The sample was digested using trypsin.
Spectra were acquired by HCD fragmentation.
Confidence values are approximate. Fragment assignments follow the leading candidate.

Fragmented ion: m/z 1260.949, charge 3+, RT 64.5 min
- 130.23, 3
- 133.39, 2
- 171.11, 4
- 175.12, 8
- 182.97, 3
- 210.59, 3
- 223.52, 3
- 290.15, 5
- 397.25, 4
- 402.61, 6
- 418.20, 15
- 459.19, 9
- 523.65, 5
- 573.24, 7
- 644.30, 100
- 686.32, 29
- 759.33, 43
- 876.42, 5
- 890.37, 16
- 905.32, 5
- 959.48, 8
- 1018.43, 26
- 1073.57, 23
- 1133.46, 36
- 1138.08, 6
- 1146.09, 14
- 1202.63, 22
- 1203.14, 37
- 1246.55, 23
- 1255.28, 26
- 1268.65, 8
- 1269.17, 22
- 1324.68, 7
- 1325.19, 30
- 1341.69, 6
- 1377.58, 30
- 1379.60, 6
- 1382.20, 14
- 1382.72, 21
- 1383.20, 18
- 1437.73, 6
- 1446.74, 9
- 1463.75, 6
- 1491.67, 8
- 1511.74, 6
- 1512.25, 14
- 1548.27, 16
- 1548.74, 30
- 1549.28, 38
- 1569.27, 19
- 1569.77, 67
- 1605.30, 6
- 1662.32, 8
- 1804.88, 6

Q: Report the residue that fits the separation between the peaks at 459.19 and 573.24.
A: Gap 114.05: asparagine (N), residue mass 114.04.

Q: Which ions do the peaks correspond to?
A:
- 175.12: y1 +R
- 290.15: y2 +D
- 418.20: y3 +Q
- 644.30: y5 +PE
- 759.33: y6 +D
- 890.37: y7 +M
- 1018.43: y8 +Q
- 1133.46: y9 +D
- 1246.55: y10 +L
- 1377.58: y11 +M
- 1341.69: y22++
- 1548.27: y26++
- 459.19: b4
- 573.24: b5 +N
- 686.32: b6 +I
- 959.48: b17++
- 1146.09: b20++ +LLF
- 1202.63: b21++ +I
- 1324.68: b23++ +ML
- 1382.20: b24++ +D
- 1511.74: b26++ +QM
- 1569.27: b27++ +D
- 1437.73: b25-NH3++
- 171.11: a2
- 1255.28: precursor-NH3+++
- 1203.14: b21++ isotope
- 1569.77: b27++ isotope

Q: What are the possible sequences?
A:
1) TPMENIGLQDSLLSRFDLLFIMLDQMDPEQDR (0.99)

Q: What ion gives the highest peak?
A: The peak at m/z 644.30 belongs to y5, i.e. the last 5 residues (PEQDR), charge 1+.

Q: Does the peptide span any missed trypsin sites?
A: Missed after R15; count 1.

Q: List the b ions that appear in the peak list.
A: b4, b5, b6, b17, b20, b21, b23, b24, b26 and b27.